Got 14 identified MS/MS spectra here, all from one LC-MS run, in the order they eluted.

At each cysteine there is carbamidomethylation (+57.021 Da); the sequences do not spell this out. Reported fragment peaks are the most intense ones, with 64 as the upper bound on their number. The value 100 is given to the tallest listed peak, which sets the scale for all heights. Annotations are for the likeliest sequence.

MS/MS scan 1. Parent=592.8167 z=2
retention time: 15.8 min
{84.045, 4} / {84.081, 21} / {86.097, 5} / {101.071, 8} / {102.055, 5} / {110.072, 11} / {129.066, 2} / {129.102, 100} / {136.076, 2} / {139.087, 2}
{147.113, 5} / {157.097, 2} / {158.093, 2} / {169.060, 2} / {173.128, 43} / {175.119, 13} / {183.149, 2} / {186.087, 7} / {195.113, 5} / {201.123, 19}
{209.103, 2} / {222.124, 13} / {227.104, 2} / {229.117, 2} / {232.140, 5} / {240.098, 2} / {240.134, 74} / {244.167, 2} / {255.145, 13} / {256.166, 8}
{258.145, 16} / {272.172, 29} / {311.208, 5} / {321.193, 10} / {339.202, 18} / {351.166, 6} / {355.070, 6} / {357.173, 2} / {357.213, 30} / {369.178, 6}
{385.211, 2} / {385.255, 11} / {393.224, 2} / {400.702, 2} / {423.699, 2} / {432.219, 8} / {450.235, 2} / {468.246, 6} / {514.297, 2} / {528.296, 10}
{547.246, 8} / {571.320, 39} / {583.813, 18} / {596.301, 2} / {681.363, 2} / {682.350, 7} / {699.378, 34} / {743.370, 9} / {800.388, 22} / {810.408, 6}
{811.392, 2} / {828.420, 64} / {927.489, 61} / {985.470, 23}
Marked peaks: 175.12 is y1 +R, 272.17 is y2 +P, 385.26 is y3 +I, 514.30 is y4 +E, 571.32 is y5 +G, 699.38 is y6 +Q, 828.42 is y7 +E, 927.49 is y8 +V, 528.30 is y9^2 +K, 258.15 is b2 +EK, 357.21 is b3 +V, 158.09 is y1-NH3, 255.15 is y2-NH3, 681.36 is y6-H2O, 682.35 is y6-NH3, 810.41 is y7-H2O, 811.39 is y7-NH3, 240.13 is b2-H2O, 339.20 is b3-H2O, 468.25 is b4-H2O, 596.30 is b5-H2O, 102.06 is a1, 583.81 is precursor-H2O^2, 186.09 is int(QG), 229.12 is int(VE), 84.05 is immonium E-H2O, 84.08 is immonium K-NH3, 86.10 is immonium L/I, 101.07 is immonium Q
Matches:
1) EKVEQGEIPR (prob. 99%)
Monoisotopic mass: 1183.6197 Da; Bonds covered: 9 of 9; Order taken from the database: none
Another precursor seems to contribute: TVGQGPVDAEGR (2+, m/z 593.30): 201.12 is b2, 232.14 is y2, 432.22 is y4, 547.25 is y5, 743.37 is y7, 800.39 is y8, 985.47 is y10

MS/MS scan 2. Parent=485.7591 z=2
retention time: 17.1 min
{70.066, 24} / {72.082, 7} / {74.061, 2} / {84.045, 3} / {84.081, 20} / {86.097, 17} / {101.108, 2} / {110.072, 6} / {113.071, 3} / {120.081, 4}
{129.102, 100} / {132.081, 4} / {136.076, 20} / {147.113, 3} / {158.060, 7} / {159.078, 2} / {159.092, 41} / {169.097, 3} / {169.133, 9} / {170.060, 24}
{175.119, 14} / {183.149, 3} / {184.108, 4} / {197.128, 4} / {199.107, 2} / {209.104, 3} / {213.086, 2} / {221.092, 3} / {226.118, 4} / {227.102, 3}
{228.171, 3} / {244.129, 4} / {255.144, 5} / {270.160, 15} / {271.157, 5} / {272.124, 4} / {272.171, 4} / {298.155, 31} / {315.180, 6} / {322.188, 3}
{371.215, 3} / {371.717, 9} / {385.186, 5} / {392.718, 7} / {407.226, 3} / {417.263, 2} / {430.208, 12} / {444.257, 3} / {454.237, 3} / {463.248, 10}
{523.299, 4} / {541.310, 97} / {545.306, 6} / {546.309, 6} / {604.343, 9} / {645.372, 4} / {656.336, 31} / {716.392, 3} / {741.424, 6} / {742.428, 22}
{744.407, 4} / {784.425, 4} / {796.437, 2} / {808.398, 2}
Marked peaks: 175.12 is y1 +R, 272.17 is y2 +P, 444.26 is y4 +TA, 541.31 is y5 +P, 271.16 is y5^2, 656.34 is y6 +D, 784.43 is y7 +K, 392.72 is y7^2, 315.18 is b2 +WK, 430.21 is b3 +D, 255.14 is y2-NH3, 523.30 is y5-H2O, 298.16 is b2-NH3, 169.10 is int(AP), 199.11 is int(PT), 213.09 is int(DP), 244.13 is int(KD), 70.07 is immonium P, 74.06 is immonium T, 84.08 is immonium K-NH3, 101.11 is immonium K, 159.09 is immonium W
Matches:
1) WKDPTAPR (prob. 99%)
Monoisotopic mass: 969.5032 Da; Bonds covered: 6 of 7; Order taken from the database: T5-A6

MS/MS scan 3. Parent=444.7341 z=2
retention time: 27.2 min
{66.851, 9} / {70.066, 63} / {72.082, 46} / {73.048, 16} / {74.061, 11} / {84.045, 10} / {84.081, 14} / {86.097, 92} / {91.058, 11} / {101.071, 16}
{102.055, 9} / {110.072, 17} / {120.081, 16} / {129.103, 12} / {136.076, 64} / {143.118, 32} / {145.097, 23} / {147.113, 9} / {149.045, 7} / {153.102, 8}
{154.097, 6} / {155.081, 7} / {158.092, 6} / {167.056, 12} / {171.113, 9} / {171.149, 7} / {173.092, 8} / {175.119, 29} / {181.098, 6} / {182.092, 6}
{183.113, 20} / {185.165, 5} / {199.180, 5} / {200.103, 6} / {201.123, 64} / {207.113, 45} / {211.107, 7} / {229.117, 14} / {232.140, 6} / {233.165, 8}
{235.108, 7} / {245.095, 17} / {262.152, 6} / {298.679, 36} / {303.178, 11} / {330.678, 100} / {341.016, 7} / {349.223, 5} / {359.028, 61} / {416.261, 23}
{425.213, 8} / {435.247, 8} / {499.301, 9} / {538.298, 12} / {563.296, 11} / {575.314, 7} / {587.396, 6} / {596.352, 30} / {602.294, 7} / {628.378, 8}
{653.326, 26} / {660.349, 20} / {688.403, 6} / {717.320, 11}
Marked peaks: 175.12 is y1 +R, 232.14 is y2 +G, 303.18 is y3 +A, 416.26 is y4 +L, 563.30 is y5 +M(+15.99), 660.35 is y6 +P, 330.68 is y6^2, 229.12 is b2 +EV, 158.09 is y1-NH3, 499.30 is y5-CH4SO, 596.35 is y6-CH4SO, 298.68 is y6-CH4SO^2, 211.11 is b2-H2O, 102.06 is a1, 201.12 is a2, 245.10 is int(PM(+15.99)), 70.07 is immonium P, 72.08 is immonium V, 84.05 is immonium E-H2O, 86.10 is immonium L/I
Matches:
1) EVPM(+15.99)LAGR (prob. 99%)
Monoisotopic mass: 887.4535 Da; Bonds covered: 6 of 7; Order taken from the database: E1-V2

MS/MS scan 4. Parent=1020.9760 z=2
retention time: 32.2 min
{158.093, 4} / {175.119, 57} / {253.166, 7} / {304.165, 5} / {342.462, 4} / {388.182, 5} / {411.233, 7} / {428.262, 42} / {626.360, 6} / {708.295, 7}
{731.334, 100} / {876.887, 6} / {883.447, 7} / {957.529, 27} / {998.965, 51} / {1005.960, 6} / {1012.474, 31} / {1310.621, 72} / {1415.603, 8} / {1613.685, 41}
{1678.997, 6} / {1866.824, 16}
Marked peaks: 175.12 is y1 +R, 304.17 is y2 +E, 731.33 is y5 +YYT, 1415.60 is y11, 708.30 is y11^2, 1613.69 is y13 +PT, 428.26 is b4, 626.36 is b6 +PT, 883.45 is b8 +PC, 1310.62 is b12, 1866.82 is b16, 158.09 is y1-NH3, 388.18 is y3-NH3, 876.89 is y14-NH3^2, 411.23 is b4-NH3, 1012.47 is precursor-NH3^2
Matches:
1) SAIRPTPCPQSDYYTER (prob. 90%)
Monoisotopic mass: 2039.9371 Da; Bonds covered: 6 of 16; Order taken from the database: S1-R4, P5-T6, P7-C8, P9-D12, Y13-T15

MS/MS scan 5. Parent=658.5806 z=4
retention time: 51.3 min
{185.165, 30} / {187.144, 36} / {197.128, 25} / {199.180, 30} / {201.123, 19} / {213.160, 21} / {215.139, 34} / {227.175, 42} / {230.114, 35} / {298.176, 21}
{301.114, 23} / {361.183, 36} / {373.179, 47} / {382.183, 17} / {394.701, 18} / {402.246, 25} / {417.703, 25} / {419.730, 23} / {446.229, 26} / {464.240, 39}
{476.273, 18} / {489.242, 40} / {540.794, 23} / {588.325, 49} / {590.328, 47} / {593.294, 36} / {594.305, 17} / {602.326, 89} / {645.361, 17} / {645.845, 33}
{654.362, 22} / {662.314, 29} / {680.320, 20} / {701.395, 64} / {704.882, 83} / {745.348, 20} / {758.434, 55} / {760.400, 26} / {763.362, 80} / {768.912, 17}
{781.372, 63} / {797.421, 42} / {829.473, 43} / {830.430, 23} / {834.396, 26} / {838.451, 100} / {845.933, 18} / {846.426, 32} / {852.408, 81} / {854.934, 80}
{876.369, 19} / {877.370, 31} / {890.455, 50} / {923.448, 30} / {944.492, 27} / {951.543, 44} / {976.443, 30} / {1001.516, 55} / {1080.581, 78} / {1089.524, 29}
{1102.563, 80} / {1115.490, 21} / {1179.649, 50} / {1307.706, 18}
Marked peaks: 361.18 is y3 +GER, 489.24 is y4 +Q, 602.33 is y5 +L, 701.40 is y6 +V, 838.45 is y7 +H, 419.73 is y7^2, 951.54 is y8 +I, 476.27 is y8^2, 1080.58 is y9 +E, 540.79 is y9^2, 1179.65 is y10 +V, 590.33 is y10^2, 1307.71 is y11 +Q, 654.36 is y11^2, 704.88 is y12^2 +T, 768.91 is y13^2 +Q, 797.42 is y14^2 +G, 854.93 is y15^2 +D, 890.46 is y16^2 +A, 446.23 is b4, 593.29 is b5 +F, 680.32 is b6 +S, 781.37 is b7 +T, 852.41 is b8 +A, 923.45 is b9 +A, 645.85 is y11-NH3^2, 760.40 is y13-NH3^2, 845.93 is y15-H2O^2, 846.43 is y15-NH3^2, 662.31 is b6-H2O, 763.36 is b7-H2O, 382.18 is b7-H2O^2, 834.40 is b8-H2O, 417.70 is b8-H2O^2, 185.17 is int(VL-CO), 213.16 is int(VL), 230.11 is int(QT), 301.11 is int(DGQ)
Matches:
1) KSETFSTAADGQTQVEIHVLQGER (prob. 99%)
Monoisotopic mass: 2630.2936 Da; Bonds covered: 18 of 23; Order taken from the database: K1-T4, G22-R24

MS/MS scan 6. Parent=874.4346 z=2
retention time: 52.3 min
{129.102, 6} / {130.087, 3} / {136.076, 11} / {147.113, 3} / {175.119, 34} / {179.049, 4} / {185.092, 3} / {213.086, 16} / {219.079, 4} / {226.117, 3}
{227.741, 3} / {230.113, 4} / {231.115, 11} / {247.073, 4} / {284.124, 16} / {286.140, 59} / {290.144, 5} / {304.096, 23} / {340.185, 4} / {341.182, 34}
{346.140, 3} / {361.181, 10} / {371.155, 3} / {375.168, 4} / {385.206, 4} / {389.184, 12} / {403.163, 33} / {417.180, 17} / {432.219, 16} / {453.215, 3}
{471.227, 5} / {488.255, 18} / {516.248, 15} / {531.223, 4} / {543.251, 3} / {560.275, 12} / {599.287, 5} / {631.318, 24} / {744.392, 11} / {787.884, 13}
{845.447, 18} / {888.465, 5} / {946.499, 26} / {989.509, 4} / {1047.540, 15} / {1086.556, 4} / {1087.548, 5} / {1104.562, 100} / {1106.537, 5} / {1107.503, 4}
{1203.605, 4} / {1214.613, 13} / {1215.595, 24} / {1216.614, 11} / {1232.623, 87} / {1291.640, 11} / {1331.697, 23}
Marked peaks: 175.12 is y1 +R, 290.14 is y2 +D, 361.18 is y3 +A, 432.22 is y4 +A, 560.28 is y5 +Q, 631.32 is y6 +A, 744.39 is y7 +L, 845.45 is y8 +T, 946.50 is y9 +T, 1047.54 is y10 +T, 1104.56 is y11 +G, 1232.62 is y12 +Q, 1331.70 is y13 +V, 286.14 is b3 +IGD, 417.18 is b4 +M, 516.25 is b5 +V, 543.25 is y5-NH3, 1086.56 is y11-H2O, 1087.55 is y11-NH3, 1214.61 is y12-H2O, 1215.60 is y12-NH3, 389.18 is a4, 488.26 is a5, 219.08 is int(DM-CO), 231.12 is int(MV), 247.07 is int(DM), 304.10 is int(GDM), 346.14 is int(DMV), 403.16 is int(GDMV)
Matches:
1) IGDMVQGTTTLAQAADR (prob. 99%)
Monoisotopic mass: 1746.8570 Da; Bonds covered: 14 of 16; Order taken from the database: I1-D3

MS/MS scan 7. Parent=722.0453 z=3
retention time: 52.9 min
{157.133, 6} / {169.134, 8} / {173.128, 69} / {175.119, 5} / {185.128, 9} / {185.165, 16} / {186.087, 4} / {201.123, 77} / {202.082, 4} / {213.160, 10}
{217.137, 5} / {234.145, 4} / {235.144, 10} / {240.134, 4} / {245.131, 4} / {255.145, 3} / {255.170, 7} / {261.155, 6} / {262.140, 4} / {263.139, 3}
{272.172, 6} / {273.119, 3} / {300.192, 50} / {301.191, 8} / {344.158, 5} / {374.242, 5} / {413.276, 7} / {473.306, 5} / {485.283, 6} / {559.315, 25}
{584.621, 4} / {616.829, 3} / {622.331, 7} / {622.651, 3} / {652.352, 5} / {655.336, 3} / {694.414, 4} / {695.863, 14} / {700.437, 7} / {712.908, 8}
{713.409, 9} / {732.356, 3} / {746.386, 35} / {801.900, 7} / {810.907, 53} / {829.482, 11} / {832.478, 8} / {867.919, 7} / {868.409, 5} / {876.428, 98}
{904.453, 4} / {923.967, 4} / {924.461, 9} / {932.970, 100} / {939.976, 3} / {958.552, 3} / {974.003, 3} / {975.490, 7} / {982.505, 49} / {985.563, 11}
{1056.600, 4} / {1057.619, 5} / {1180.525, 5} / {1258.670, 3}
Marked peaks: 175.12 is y1 +R, 272.17 is y2 +P, 485.28 is y4 +NV, 832.48 is y7 +PLH, 559.32 is y9^2 +RE, 616.83 is y10^2 +D, 652.35 is y11^2 +A, 695.86 is y12^2 +S, 746.39 is y13^2 +T, 810.91 is y14^2 +E, 876.43 is y15^2 +M, 932.97 is y16^2 +L, 982.51 is y17^2 +V, 655.34 is y17^3, 201.12 is b2 +SL, 300.19 is b3 +V, 413.28 is b4 +L, 255.15 is y2-NH3, 801.90 is y14-H2O^2, 867.92 is y15-NH3^2, 923.97 is y16-H2O^2, 924.46 is y16-NH3^2, 173.13 is a2, 185.17 is int(LV-CO), 213.16 is int(LV), 217.14 is int(LM-CO), 245.13 is int(LM)
Matches:
1) SLVLMETSADREPLHNVPR (prob. 99%)
Monoisotopic mass: 2163.1106 Da; Bonds covered: 13 of 18; Order taken from the database: S1-L2, R11-E12, P13-H15, N16-V17

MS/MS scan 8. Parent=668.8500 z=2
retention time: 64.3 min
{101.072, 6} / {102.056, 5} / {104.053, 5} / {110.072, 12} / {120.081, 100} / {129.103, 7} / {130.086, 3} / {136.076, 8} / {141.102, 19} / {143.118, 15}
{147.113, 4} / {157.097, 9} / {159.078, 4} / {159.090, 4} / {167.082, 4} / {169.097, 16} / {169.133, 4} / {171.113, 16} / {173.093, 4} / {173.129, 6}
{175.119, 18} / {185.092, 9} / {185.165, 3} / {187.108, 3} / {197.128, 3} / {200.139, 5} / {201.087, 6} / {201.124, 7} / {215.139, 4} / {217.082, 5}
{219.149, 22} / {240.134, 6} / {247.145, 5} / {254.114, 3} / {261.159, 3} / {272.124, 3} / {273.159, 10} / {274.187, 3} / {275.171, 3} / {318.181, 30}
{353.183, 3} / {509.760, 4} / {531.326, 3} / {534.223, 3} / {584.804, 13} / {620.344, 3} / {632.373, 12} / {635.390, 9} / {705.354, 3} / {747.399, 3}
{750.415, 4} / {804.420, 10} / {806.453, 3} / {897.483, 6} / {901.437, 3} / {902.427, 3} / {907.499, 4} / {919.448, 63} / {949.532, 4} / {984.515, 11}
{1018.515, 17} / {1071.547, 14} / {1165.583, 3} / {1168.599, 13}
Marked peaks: 175.12 is y1 +R, 635.39 is y5, 750.42 is y6 +D, 897.48 is y7 +F, 984.52 is y8 +S, 1071.55 is y9 +S, 1168.60 is y10 +P, 584.80 is y10^2, 169.10 is b2 +PA, 353.18 is b4 +PS, 141.10 is a2, 254.11 is int(PSS-H2O), 272.12 is int(PSS), 534.22 is int(PSSFD), 120.08 is immonium F, 136.08 is immonium Y
Matches:
1) PAPSSFDYAIIR (prob. 98%)
Monoisotopic mass: 1335.6823 Da; Bonds covered: 7 of 11; Order taken from the database: P1-A2, Y8-I11
Another precursor seems to contribute: GLFVDGDTSGLVR (2+, m/z 668.35): 171.11 is b2, 274.19 is y2, 318.18 is b3, 531.33 is y5, 632.37 is y6, 747.40 is y7, 804.42 is y8, 919.45 is y9, 1018.52 is y10, 1165.58 is y11

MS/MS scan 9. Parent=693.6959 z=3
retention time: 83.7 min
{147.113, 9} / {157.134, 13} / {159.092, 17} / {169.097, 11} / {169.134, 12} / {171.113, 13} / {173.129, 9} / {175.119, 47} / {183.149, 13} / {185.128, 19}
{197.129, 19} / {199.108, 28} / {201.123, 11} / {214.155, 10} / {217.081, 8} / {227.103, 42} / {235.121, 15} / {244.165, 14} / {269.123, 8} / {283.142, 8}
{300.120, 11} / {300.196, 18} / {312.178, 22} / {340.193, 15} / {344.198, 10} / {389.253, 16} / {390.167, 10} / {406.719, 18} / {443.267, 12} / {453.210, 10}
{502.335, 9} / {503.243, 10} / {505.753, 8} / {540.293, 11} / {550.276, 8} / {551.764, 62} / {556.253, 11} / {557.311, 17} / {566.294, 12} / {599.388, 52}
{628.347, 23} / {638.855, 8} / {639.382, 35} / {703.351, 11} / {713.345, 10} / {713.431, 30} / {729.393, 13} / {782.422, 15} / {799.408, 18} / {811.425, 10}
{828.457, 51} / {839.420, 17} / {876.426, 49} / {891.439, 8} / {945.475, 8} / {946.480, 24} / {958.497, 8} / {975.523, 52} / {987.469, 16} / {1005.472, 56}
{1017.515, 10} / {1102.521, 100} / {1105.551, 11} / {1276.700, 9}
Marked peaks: 175.12 is y1 +R, 389.25 is y3 +LT, 502.34 is y4 +L, 599.39 is y5 +P, 300.20 is y5^2, 713.43 is y6 +N, 828.46 is y7 +D, 975.52 is y8 +F, 185.13 is b2 +IA, 540.29 is b5 +AFH, 703.35 is b6 +Y, 891.44 is b8 +ST, 1005.47 is b9 +N, 503.24 is b9^2, 811.43 is y7-NH3, 958.50 is y8-NH3, 987.47 is b9-H2O, 157.13 is a2
Matches:
1) IAAFHYSTNVFDNPLLTR (prob. 99%)
Monoisotopic mass: 2078.0585 Da; Bonds covered: 12 of 17; Order taken from the database: I1-A2, A3-H5, S7-T8, L16-T17

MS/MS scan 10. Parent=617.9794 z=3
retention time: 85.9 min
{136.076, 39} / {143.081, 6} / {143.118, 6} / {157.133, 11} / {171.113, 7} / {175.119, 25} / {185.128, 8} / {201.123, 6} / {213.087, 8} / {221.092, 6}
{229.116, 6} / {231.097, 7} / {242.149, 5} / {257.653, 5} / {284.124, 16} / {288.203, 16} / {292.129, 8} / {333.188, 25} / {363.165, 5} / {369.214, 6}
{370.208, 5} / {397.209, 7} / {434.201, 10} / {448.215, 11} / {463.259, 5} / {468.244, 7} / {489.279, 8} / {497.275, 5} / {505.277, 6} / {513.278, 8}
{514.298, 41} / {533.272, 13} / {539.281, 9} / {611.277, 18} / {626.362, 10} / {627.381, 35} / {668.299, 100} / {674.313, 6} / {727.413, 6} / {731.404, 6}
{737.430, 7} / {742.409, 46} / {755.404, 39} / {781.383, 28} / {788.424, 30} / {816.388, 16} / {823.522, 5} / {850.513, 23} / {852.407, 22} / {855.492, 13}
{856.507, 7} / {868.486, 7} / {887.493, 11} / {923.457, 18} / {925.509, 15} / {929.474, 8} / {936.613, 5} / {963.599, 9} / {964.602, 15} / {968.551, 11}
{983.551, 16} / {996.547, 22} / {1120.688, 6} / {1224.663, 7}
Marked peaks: 175.12 is y1 +R, 333.19 is y3 +SA, 448.22 is y4 +D, 611.28 is y5 +Y, 668.30 is y6 +G, 781.38 is y7 +L, 923.46 is y9 +AA, 143.08 is b2 +AA, 363.17 is b4 +YG, 434.20 is b5 +A, 533.27 is b6 +V, 816.39 is b9 +PDA, 929.47 is b10 +L, 505.28 is a6, 242.15 is int(ALG), 284.12 is int(PDA), 292.13 is int(AYG), 397.21 is int(PDAL), 468.24 is int(PDALA), 539.28 is int(PDALAA), 136.08 is immonium Y
Matches:
1) AAYGAVPDALAALGYDSAR (prob. 99%)
Monoisotopic mass: 1850.9163 Da; Bonds covered: 12 of 18; Order taken from the database: Y3-G4, P7-A9, S17-A18
Another precursor seems to contribute: LRGGELELGAIDLPELR (3+, m/z 617.68): 288.20 is y2, 513.28 is b5, 514.30 is y4, 626.36 is b6, 627.38 is y5, 742.41 is y6, 755.40 is b7, 855.49 is y7, 868.49 is b8, 925.51 is b9, 983.55 is y9, 996.55 is b10, 1224.66 is b12

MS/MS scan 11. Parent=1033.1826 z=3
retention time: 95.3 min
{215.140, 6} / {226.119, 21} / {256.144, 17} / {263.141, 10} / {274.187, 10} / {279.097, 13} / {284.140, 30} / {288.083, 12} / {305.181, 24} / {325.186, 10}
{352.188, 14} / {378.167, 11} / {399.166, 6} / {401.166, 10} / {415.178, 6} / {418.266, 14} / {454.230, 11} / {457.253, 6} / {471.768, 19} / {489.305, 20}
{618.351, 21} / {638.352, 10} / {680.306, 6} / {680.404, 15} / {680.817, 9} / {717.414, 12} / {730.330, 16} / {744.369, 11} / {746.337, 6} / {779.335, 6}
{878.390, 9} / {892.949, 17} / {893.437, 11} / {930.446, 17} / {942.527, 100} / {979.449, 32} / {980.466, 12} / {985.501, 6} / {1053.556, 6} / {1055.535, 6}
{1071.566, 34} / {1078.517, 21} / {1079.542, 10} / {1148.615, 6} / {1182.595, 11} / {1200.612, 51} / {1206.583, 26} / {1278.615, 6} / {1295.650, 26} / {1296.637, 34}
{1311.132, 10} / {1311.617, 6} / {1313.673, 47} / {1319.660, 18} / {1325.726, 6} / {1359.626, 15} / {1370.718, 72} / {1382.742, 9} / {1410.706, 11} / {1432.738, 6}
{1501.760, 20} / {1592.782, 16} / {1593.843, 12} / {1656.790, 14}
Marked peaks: 305.18 is y3 +TGK, 418.27 is y4 +L, 489.31 is y5 +A, 618.35 is y6 +E, 717.41 is y7 +V, 942.53 is y9 +PQ, 471.77 is y9^2, 1071.57 is y10 +E, 1200.61 is y11 +E, 1370.72 is y13 +GL, 1501.76 is y14 +M, 892.95 is y16^2 +PW, 1313.67 is b12, 1410.71 is b13 +P, 1078.52 is b19^2, 1053.56 is y10-H2O, 1182.60 is y11-H2O, 680.40 is b6-NH3, 1295.65 is b12-H2O, 1296.64 is b12-NH3, 215.14 is int(IT), 226.12 is int(PQ), 256.14 is int(PW-CO), 284.14 is int(PW), 288.08 is int(DGD), 325.19 is int(PQV), 399.17 is int(DPW), 401.17 is int(LDGD), 415.18 is int(PWM), 454.23 is int(EPQV), 638.35 is int(PQVEAL)
Matches:
1) QKVEVLDGDITDPWMGLEEPQVEALTGK (prob. 90%)
Monoisotopic mass: 3096.5325 Da; Bonds covered: 12 of 27; Order taken from the database: Q1-D12, G16-L17, P20-Q21, T26-K28

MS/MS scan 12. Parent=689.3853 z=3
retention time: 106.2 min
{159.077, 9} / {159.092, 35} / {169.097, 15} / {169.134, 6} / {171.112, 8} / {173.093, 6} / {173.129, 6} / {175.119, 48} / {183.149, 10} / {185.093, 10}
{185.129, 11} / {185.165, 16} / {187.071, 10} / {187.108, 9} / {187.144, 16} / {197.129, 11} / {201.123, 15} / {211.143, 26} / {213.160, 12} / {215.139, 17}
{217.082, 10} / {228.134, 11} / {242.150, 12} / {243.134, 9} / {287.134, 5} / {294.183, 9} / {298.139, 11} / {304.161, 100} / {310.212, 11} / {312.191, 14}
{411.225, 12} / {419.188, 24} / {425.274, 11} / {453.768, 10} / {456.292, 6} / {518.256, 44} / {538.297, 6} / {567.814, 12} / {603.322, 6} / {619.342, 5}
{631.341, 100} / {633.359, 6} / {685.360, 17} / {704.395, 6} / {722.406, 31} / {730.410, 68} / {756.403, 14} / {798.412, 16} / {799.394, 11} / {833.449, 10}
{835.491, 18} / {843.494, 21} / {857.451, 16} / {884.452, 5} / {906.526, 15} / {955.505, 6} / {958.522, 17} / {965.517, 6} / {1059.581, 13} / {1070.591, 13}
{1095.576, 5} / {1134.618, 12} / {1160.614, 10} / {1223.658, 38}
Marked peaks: 175.12 is y1 +R, 304.16 is y2 +E, 419.19 is y3 +D, 518.26 is y4 +V, 631.34 is y5 +L, 730.41 is y6 +V, 843.49 is y7 +L, 958.52 is y8 +D, 1160.61 is y10 +TT, 211.14 is b2 +LP, 312.19 is b3 +T, 425.27 is b4 +L, 722.41 is b7 +PAE, 835.49 is b8 +L, 906.53 is b9 +A, 1223.66 is b12 +TTD, 287.13 is y2-NH3, 294.18 is b3-H2O, 704.40 is b7-H2O, 183.15 is a2, 169.10 is int(PA), 173.09 is int(AT), 185.13 is int(LA), 185.17 is int(LV-CO), 187.14 is int(TL-CO), 197.13 is int(TL-H2O), 213.16 is int(LV), 215.14 is int(TL), 217.08 is int(TD), 243.13 is int(EL), 298.14 is int(PAE), 411.23 is int(LPAE)
Matches:
1) LPTLPAELATTDLVLVDER (prob. 99%)
Monoisotopic mass: 2065.1307 Da; Bonds covered: 14 of 18; Order taken from the database: L1-P2, P5-E7

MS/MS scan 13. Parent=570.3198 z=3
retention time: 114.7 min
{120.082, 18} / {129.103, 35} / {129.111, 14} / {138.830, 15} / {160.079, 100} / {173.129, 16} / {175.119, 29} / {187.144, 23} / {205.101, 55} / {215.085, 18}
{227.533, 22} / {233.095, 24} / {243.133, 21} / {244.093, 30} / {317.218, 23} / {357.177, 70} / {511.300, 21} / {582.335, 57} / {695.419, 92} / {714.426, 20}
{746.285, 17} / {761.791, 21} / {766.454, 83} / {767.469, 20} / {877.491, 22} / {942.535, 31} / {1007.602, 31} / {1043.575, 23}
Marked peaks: 317.22 is y3 +GIK, 511.30 is y5 +GH, 582.34 is y6 +A, 695.42 is y7 +L, 766.45 is y8 +A, 1007.60 is y10 +LQ, 233.10 is b2 +MT, 129.10 is y1-H2O, 877.49 is y9-NH3, 215.09 is b2-H2O, 205.10 is a2, 243.13 is int(EL), 244.09 is int(NE), 357.18 is int(LNE)
Matches:
1) MTLNELLQALAGHGIK (prob. 90%)
Monoisotopic mass: 1707.9342 Da; Bonds covered: 7 of 15; Order taken from the database: M1-T2, L3-L6, L7-Q8, G12-H13, G14-K16

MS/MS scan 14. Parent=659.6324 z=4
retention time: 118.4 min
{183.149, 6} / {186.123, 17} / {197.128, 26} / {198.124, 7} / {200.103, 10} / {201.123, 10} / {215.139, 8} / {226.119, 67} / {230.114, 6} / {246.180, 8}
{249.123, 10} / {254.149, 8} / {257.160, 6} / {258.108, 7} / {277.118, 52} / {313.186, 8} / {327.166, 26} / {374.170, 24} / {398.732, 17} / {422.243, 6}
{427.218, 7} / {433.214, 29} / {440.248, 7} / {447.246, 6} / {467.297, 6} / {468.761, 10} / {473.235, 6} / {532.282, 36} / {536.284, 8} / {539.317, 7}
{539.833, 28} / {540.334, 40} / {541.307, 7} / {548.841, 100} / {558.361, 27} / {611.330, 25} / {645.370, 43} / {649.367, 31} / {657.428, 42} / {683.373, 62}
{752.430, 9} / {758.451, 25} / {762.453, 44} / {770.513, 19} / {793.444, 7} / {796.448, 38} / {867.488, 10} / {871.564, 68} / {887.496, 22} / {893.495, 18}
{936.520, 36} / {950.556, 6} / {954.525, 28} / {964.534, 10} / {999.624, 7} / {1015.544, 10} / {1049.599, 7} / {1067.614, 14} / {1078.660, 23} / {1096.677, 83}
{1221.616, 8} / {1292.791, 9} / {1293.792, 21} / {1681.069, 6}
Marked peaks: 246.18 is y2 +VK, 558.36 is y5 +NVV, 657.43 is y6 +V, 770.51 is y7 +L, 871.56 is y8 +T, 999.62 is y9 +Q, 1096.68 is y10 +P, 548.84 is y10^2, 1292.79 is y12 +PV, 257.16 is b3 +AGK, 467.30 is b5 +PL, 683.37 is b7 +SE, 796.45 is b8 +L, 398.73 is b8^2, 867.49 is b9 +A, 954.53 is b10 +S, 1067.61 is b11 +I, 1078.66 is y10-H2O, 539.83 is y10-H2O^2, 540.33 is y10-NH3^2, 936.52 is b10-H2O, 468.76 is b10-H2O^2, 1049.60 is b11-H2O, 186.12 is int(GK), 197.13 is int(PV), 198.12 is int(PQ-CO), 201.12 is int(LS), 215.14 is int(TL), 226.12 is int(PQ), 230.11 is int(QT), 249.12 is int(FE-CO), 277.12 is int(FE), 313.19 is int(VNV), 327.17 is int(PQT), 374.17 is int(FEP), 427.22 is int(PLSE), 440.25 is int(PQTL), 539.32 is int(PQTLV)
Matches:
1) AGKPLSELASIFEPVPQTLVNVVVK (prob. 99%)
Monoisotopic mass: 2634.4996 Da; Bonds covered: 15 of 24; Order taken from the database: A1-K3, P4-L5, S6-E7, F12-E13, P14-V15, N21-V23, V24-K25

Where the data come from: The material is from Myxococcus xanthus DK 1622. Experimental condition: strain: DK1622 derivative. The protease used was trypsin. Instrument = Q Exactive.